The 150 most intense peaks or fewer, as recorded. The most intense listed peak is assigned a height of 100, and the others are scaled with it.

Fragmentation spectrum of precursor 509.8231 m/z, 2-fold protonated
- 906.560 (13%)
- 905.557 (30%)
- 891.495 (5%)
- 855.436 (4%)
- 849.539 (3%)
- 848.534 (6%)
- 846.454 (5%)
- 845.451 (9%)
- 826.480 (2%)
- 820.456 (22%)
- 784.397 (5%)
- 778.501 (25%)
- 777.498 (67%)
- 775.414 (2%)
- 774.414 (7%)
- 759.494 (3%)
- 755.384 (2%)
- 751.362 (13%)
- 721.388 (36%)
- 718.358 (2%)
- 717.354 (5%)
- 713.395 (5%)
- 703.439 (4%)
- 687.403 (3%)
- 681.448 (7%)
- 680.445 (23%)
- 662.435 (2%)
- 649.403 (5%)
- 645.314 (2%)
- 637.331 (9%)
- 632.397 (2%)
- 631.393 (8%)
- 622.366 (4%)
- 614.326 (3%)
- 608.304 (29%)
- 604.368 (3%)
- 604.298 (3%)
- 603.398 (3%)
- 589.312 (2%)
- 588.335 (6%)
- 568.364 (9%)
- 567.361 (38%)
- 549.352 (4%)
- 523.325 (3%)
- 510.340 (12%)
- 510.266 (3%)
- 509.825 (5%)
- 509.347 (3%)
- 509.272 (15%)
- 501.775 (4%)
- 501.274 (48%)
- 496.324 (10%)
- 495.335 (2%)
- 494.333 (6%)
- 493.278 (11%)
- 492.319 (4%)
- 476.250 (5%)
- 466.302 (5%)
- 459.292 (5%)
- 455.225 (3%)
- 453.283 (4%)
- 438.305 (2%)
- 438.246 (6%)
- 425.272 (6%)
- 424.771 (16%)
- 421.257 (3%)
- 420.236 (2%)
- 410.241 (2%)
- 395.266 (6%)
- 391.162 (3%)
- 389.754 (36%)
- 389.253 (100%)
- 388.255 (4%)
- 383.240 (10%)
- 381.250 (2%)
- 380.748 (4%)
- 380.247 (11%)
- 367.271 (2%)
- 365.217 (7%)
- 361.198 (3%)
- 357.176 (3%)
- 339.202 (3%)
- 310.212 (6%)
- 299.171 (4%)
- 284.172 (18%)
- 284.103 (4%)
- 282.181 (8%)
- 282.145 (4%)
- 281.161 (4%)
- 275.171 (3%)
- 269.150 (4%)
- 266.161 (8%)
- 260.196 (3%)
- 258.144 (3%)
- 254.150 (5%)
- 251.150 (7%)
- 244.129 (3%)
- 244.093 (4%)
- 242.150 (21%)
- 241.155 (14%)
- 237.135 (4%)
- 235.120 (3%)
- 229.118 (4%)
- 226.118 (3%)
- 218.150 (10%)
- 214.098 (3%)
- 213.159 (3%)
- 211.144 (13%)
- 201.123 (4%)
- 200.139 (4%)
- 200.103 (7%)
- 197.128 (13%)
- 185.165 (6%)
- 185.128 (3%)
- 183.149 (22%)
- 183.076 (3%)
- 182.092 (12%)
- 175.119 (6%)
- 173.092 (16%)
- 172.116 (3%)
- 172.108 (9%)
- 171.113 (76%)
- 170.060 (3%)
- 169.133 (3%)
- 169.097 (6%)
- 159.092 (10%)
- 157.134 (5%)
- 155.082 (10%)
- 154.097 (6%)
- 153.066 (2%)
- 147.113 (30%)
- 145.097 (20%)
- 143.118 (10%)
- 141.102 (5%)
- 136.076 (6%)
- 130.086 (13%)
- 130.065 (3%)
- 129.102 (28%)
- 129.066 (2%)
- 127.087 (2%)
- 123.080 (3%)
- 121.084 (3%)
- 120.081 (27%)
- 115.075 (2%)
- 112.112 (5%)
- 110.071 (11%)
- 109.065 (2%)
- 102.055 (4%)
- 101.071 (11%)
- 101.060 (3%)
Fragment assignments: y7^2+ 389.253, b2 171.113, y7 777.498, y5 567.361, y7^2+ isotope 389.754, y1 147.113, y9 905.557, y1-H2O 129.102, y7 isotope 778.501, y6 680.445, int(PL-CO) 183.149, b3 242.150, y2 284.172, y8^2+ 424.771, int(PL) 211.144, y1-NH3 130.086, y9 isotope 906.560, int(GA-CO) 101.071, immonium H 110.071, y3 383.240, a2 143.118, y4 496.324, y5 isotope 568.364, int(APL) 282.181, int(PLAIVH) 631.393, y2-H2O 266.161, y6 isotope 681.448, int(PLAIV) 494.333, y8 848.534, int(PLAI) 395.266, int(IV-CO) 185.165, int(AP) 169.097, y8^2+ isotope 425.272, int(AP-CO) 141.102, precursor^2+ 509.825, int(LA-CO) 157.134, y9^2+ 453.283, int(VH) 237.135, y8 isotope 849.539, int(GAP) 226.118, b4 339.202, b2 isotope 172.116, b6 523.325, int(LA) 185.128, int(IV) 213.159, int(AIVH) 421.257, int(PLAIV) isotope 495.335, int(GA) 129.066, int(PLAIVH) isotope 632.397
Proposed peptide: LGAPLAIVHK
Reliability: almost certain, 99%
Calculated monoisotopic mass: 1017.6335 Da | Error: -1.8 ppm | Intensity explained: 53% | Backbone bonds with an ion: 9 of 9 | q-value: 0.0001 | Source protein: Ribose-phosphate pyrophosphokinase (prs, A0A2A2UD65) | Protein's organism: Streptomyces albidoflavus | Observed mass: 1017.632 Da | Stretches of unproven order: none
Probably mixed in: QAVLDQFAK, 2+, precursor 510.28. Ions: b2 200.103, y2 218.150, b3 299.171, y3 365.217, y4 493.278, y5 608.304, y6 721.388, y7 820.456, y8 891.495

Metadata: Cleavage enzyme: trypsin. The mass spectrometer used was Orbitrap Exploris 480, with HCD as the fragmentation method.